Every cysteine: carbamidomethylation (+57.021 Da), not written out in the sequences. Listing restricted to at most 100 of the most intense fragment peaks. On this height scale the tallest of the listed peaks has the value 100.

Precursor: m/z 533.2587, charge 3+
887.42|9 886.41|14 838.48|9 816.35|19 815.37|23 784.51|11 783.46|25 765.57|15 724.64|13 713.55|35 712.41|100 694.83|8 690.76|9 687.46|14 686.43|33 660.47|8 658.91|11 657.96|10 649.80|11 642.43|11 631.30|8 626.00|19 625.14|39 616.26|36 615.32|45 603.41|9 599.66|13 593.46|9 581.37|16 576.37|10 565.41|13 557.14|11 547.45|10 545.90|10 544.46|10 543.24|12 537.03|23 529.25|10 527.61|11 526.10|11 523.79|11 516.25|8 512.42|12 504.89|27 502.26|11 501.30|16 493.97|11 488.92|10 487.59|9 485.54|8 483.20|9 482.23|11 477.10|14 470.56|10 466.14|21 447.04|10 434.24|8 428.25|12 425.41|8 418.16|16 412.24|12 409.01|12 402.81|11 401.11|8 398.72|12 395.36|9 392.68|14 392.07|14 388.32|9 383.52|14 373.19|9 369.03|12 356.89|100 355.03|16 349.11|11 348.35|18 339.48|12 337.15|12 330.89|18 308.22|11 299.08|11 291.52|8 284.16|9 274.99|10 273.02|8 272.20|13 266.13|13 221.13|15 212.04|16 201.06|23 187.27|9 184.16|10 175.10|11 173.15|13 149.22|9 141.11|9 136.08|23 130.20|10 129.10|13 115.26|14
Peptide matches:
- YGEPPAAEAPNQTPR 99%
Mods: none
Theoretical neutral mass: 1596.7532 Da
Error: +0.6 ppm
Backbone bonds with an ion: 10 of 14
Protein: L,D-transpeptidase (KEC54_01260, A0A1P8QLA1)
Residues: 88-102
Order taken from the database: Y1-G2, P5-A7, P10-N11
Interpreted peaks:
356.89,y6^2
712.41,y6
615.32,y5 or b6
625.14,y12^2
713.55,y6+i
686.43,b7
783.46,y7
136.08,Imm-Y
815.37,b8
501.30,y4
221.13,b2
687.46,b7+i
886.41,b9
272.20,y2
784.51,y7+i
175.10,y1
576.37,y11^2
373.19,y3
887.42,b9+i

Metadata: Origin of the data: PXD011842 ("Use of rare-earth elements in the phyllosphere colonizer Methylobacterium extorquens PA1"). The sample was taken from Methylorubrum extorquens PA1. Proteolytic enzyme: trypsin. Spectra were recorded on Orbitrap Fusion using HCD fragmentation. Low-resolution MS/MS; allow 0.5 m/z on fragment masses.